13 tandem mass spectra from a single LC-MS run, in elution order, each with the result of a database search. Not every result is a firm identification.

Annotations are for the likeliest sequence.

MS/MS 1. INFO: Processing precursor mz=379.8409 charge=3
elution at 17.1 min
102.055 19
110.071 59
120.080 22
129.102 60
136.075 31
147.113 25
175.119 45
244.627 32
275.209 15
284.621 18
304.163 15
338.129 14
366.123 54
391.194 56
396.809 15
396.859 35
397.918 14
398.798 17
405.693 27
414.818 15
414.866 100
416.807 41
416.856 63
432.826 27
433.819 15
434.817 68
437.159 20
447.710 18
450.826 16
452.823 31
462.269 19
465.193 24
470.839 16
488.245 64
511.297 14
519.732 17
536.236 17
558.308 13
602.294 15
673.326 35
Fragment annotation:
102.055 imm E
110.071 imm H
175.119 y1
244.627 y4^2
304.163 y2
391.194 y3
405.693 y7^2
437.159 int. C[+125.0477]HA
465.193 b3
488.245 y4
519.732 y8^2
536.236 b4
602.294 y5
673.326 y6
Best hit: VC[+125.0477]HANPSER - fairly high, 90%
Precursor neutral mass: 1136.501 Da

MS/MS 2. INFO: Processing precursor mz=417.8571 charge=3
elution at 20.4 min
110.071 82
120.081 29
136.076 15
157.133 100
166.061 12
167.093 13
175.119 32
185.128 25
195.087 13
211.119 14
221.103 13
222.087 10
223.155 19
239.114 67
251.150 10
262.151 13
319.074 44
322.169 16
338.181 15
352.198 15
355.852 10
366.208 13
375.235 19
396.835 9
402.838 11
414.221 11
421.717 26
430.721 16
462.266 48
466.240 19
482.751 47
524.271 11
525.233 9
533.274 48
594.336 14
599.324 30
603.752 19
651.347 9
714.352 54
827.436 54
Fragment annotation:
110.071 imm H
136.076 imm Y
175.119 y1
338.181 y2
421.717 y6-18^2
430.721 y6^2
466.240 y3
594.336 y4
Best hit: C[+125.0477]YEHKQYR - fairly high, 90%
Precursor neutral mass: 1250.549 Da

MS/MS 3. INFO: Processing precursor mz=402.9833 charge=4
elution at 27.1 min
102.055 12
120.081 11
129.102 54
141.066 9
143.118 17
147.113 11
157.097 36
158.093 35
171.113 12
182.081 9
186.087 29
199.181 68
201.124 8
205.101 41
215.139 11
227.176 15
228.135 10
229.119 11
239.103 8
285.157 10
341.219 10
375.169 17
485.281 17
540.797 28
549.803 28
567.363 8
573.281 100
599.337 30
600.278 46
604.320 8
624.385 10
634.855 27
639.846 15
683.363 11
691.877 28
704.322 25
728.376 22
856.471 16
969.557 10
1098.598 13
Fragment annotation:
102.055 imm E
129.102 y1-18
143.118 int. AV-28
147.113 y1
158.093 int. NA-28
171.113 int. AV
186.087 int. NA
199.181 a2
201.124 int. VE-28
227.176 b2
228.135 int. IN
229.119 int. VE
285.157 int. NAV
341.219 b3
375.169 y2
485.281 y7^2
540.797 y8-18^2
549.803 y8^2
599.337 y9^2
600.278 y4
634.855 y10^2
683.363 y11-17^2
691.877 y11^2
728.376 y5
856.471 y6
969.557 y7
1098.598 y8
Best hit: LINAVELKKPQC[+125.0477]K - fairly high, 90%
Precursor neutral mass: 1607.904 Da

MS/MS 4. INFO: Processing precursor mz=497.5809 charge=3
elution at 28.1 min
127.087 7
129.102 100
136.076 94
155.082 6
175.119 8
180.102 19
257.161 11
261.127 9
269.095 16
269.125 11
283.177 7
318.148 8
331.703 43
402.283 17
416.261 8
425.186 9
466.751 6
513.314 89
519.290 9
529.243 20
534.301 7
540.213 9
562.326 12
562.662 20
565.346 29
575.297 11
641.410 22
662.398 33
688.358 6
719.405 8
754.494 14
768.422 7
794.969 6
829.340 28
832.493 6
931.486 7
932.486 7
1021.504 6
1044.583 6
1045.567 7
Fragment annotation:
129.102 y1-18
136.076 imm Y
283.177 y4^2
331.703 y5^2
402.283 y3
565.346 y4
575.297 y9^2
662.398 y5
829.340 b6
1021.504 y8
Best hit: C[+125.0477]LKDEDPYVRK - fairly high, 90%
Precursor neutral mass: 1489.721 Da

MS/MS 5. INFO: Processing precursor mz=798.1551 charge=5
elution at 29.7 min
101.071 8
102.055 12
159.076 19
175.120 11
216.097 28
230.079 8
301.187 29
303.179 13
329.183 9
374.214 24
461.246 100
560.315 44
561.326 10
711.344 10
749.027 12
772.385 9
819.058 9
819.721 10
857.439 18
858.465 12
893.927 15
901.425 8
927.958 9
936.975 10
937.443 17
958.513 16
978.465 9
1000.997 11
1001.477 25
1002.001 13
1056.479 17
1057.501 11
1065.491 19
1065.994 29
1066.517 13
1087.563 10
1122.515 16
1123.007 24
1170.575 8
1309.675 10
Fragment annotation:
101.071 imm Q
102.055 imm E
159.076 b2
175.120 y1
216.097 b3
230.079 int. DN
301.187 a4
303.179 y2
329.183 b4
374.214 y3
461.246 y4
560.315 y5
772.385 b15^2
857.439 y8-98
958.513 y9-98
1056.479 y9
1065.491 b22^2
1065.994 b22^2 13C
1122.515 b23^2
1123.007 b23^2 13C
Best hit: TGGIGDSRPPSFHPHAGGGSQENLDNDTETDS[Phospho]LVSAQR - medium, 70%; else TGGIGDSRPPSFHPHAGGGSQENLDNDTET[Phospho]DSLVSAQR - very low, 20%
Precursor neutral mass: 3985.739 Da

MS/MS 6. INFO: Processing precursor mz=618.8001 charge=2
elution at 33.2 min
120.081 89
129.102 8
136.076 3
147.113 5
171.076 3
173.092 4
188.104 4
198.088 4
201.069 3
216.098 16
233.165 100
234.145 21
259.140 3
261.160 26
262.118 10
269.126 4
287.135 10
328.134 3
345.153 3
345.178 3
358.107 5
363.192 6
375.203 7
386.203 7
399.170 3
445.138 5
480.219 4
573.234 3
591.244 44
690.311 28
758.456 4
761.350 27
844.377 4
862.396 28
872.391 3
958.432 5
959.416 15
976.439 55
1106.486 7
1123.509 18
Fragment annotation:
120.081 imm F
129.102 y1-18
147.113 y1
173.092 int. TA
188.104 int. NT-28
198.088 int. NT-18
216.098 int. NT
233.165 a2
234.145 y2
261.160 b2
262.118 int. FN
269.126 int. NTA-18
287.135 int. NTA
328.134 int. VC[+125.0477]
345.178 y3-18
358.107 int. C[+125.0477]E
375.203 b3
386.203 int. NTAV
399.170 int. AVC[+125.0477]
445.138 int. C[+125.0477]ES
573.234 y4-18
591.244 y4
690.311 y5
761.350 y6
862.396 y7
958.432 y8-18
959.416 y8-17
976.439 y8
1106.486 y9-17
1123.509 y9
Best hit: LFNTAVC[+125.0477]ESK - fairly high, 90%
Precursor neutral mass: 1235.586 Da

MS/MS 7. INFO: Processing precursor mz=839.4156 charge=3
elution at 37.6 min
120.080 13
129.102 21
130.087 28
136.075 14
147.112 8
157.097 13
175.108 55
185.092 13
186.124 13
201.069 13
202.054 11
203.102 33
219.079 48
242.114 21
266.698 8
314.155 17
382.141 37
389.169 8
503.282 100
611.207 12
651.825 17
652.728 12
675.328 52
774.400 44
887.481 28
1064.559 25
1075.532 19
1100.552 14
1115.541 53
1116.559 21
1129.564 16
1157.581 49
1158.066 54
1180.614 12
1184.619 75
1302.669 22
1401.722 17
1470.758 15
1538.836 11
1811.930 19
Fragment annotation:
129.102 y1-18
130.087 y1-17
147.112 y1
157.097 int. VG
175.108 a2
185.092 b2-18
203.102 b2
242.114 b3-18
389.169 b4
503.282 y5
651.825 b13^2
675.328 y7
774.400 y8
887.481 y9
1064.559 y20^2
1115.541 y10
1157.581 y22^2
1401.722 b14
Best hit: TTGEGTSLRGDINVC[+125.0477]IVGDPSTAK - fairly high, 90%
Precursor neutral mass: 2515.225 Da

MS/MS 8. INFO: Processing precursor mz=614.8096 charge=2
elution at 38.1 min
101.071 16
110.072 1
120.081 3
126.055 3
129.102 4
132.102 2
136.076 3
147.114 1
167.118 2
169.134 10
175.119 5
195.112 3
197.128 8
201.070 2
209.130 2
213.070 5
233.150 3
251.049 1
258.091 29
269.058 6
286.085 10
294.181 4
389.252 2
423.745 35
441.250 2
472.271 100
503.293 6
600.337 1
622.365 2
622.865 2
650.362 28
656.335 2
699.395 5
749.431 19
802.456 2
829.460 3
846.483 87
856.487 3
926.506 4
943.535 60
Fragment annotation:
120.081 imm F
167.118 int. PP-28
169.134 int. PV-28
175.119 y1
195.112 int. PP
197.128 int. PV
258.091 a2
286.085 b2
294.181 int. PPV
389.252 y3
423.745 y7^2
441.250 int. PPVF
472.271 y8^2
503.293 y4
650.362 y5
749.431 y6
829.460 y7-17
846.483 y7
926.506 y8-17
943.535 y8
Best hit: GC[+125.0477]PPVFNTLR - fairly high, 90%
Precursor neutral mass: 1227.605 Da

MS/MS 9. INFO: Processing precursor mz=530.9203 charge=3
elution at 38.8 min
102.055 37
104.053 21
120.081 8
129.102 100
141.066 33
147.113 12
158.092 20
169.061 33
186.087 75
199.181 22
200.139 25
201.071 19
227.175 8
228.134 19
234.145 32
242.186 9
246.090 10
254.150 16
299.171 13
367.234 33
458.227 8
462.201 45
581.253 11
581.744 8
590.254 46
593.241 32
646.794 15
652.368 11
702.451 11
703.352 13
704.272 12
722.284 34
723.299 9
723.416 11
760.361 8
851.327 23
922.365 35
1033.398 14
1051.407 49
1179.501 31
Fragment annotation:
102.055 imm E
104.053 imm M
129.102 y1-18
147.113 y1
158.092 a2
169.061 b2-17
186.087 b2
199.181 int. LI-28
200.139 int. NL-28
227.175 int. LI
228.134 int. NL
234.145 y2
242.186 int. IK
299.171 b3
458.227 int. KEAE
462.201 y3
581.253 y9-18^2
581.744 y9-17^2
590.254 y9^2
593.241 y4
646.794 y10^2
652.368 b6-17
704.272 y5-18
722.284 y5
760.361 y12^2
851.327 y6
922.365 y7
1033.398 y8-18
1051.407 y8
1179.501 y9
Best hit: ANLIKEAEEMC[+125.0477]SK - fairly high, 90%
Precursor neutral mass: 1589.739 Da

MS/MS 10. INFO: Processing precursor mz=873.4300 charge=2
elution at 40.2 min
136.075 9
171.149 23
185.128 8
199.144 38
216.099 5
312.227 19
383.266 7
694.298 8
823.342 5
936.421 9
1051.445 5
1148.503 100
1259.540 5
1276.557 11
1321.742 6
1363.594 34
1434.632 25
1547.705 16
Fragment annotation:
171.149 a2
185.128 int. LA
199.144 b2
216.099 int. SQ
312.227 b3
383.266 b4
694.298 y5
823.342 y6
936.421 y7
1051.445 y8
1148.503 y9
1259.540 y10-17
1276.557 y10
1363.594 y11
1434.632 y12
1547.705 y13
Best hit: VVLASQPDLEC[+125.0477]GFSR - fairly high, 90%
Precursor neutral mass: 1744.845 Da

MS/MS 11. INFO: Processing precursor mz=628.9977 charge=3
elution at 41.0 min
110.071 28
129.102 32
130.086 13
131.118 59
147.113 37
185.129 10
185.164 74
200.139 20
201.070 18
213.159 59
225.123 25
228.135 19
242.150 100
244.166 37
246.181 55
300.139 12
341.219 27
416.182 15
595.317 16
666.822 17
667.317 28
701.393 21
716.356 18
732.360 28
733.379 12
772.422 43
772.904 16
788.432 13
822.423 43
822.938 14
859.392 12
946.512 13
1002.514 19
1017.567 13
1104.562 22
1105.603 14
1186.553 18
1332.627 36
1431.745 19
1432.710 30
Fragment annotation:
110.071 imm H
129.102 y1-18
130.086 y1-17
147.113 y1
185.164 int. VI-28
200.139 int. QV-28
213.159 int. VI
225.123 b2-17
228.135 int. QV
242.150 b2
246.181 y2
341.219 b3
595.317 y5
666.822 y11^2
667.317 y11^2 13C
716.356 y12^2
732.360 y6
772.904 y13^2
822.423 y14^2
946.512 y8
1104.562 y10
1332.627 y11
Best hit: LQVIVC[+125.0477]SATLHSFDVK - fairly high, 90%
Precursor neutral mass: 1883.971 Da

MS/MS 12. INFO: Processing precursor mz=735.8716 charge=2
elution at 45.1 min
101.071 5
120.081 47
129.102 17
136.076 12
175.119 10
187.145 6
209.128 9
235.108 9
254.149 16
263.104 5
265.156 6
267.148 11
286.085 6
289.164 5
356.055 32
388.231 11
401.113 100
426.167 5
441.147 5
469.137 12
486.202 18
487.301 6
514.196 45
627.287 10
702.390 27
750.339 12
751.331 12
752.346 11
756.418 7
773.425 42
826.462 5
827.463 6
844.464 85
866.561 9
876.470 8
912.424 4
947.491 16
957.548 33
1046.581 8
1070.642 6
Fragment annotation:
101.071 imm Q
175.119 y1
286.085 b2
289.164 y2
388.231 y3
401.113 b3
486.202 a4
487.301 y4
514.196 b4
627.287 b5
702.390 y6
773.425 y7
826.462 y8-18
844.464 y8
957.548 y9
1070.642 y10
Best hit: C[+125.0477]GDLLAASQVVNR - fairly high, 90%
Precursor neutral mass: 1469.729 Da

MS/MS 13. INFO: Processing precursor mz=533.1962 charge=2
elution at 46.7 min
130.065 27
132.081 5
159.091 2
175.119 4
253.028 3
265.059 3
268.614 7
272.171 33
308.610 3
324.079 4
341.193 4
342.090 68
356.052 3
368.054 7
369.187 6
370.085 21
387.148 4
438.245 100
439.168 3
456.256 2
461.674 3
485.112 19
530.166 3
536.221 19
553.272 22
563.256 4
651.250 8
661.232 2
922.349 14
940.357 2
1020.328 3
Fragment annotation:
159.091 imm W
175.119 y1
265.059 int. PS[+79.9663]
268.614 y4^2
272.171 y2
341.193 y3-98
387.148 a2
438.245 y4-98
439.168 y3
530.166 b3
536.221 y4
553.272 y5-98
651.250 y5
Best hit: C[+125.0477]WDPS[+79.9663]PR - fairly high, 90%
Precursor neutral mass: 1064.378 Da

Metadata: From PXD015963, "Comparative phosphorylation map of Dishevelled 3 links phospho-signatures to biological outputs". The sample was obtained from Homo sapiens. Sample conditions: strain: HEK293T; material: cells, anti-FLAG immunoprecipitate (DVL3 gel band); genotype: FLAG-DVL3 overexpression; treatment: PLK1 co-expression; extract: unenriched digest. Proteins were proteolysed with trypsin. Run on LTQ Orbitrap Elite, fragmented with HCD.